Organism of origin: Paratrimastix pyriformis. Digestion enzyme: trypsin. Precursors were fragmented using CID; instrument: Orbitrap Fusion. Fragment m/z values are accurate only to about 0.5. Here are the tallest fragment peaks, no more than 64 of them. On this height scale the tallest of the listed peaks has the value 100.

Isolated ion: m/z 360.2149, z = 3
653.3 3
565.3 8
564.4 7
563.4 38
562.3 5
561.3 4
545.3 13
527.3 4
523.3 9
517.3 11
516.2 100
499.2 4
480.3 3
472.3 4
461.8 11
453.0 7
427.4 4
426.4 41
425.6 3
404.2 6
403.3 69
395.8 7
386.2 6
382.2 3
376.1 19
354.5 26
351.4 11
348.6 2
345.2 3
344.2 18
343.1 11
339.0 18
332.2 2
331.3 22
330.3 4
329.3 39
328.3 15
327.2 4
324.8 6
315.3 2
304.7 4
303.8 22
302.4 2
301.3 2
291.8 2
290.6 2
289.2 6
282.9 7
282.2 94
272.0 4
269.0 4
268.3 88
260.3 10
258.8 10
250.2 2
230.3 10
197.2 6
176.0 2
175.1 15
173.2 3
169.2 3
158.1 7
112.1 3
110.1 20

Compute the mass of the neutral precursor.
Applying (m/z − 1.00728) × 3 yields 1077.623 Da.

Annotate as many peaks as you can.
  516.2 y4
  282.2 b3^2+
  403.3 y3
  426.4 b2
  329.3 b1
  563.4 b3
  354.5 precursor-18^3+
  110.1 immonium H
  376.1 y6^2+
  339.0 b4^2+
  175.1 y1
  517.3 y4 13C
  258.8 y4^2+
  564.4 b3 13C
  395.8 b5^2+
  158.1 y1-17
  386.2 y3-17
  404.2 y3 13C
  289.2 y2
  327.2 y5^2+
  427.4 b2 13C
  653.3 y5
  301.3 a1

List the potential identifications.
[+229.1629]-VPHLNNR, probability 0.99

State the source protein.
ALG3 protein (PAPYR_10632, A0ABQ8U8D8), residues 128 to 134.

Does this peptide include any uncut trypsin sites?
Zero missed sites.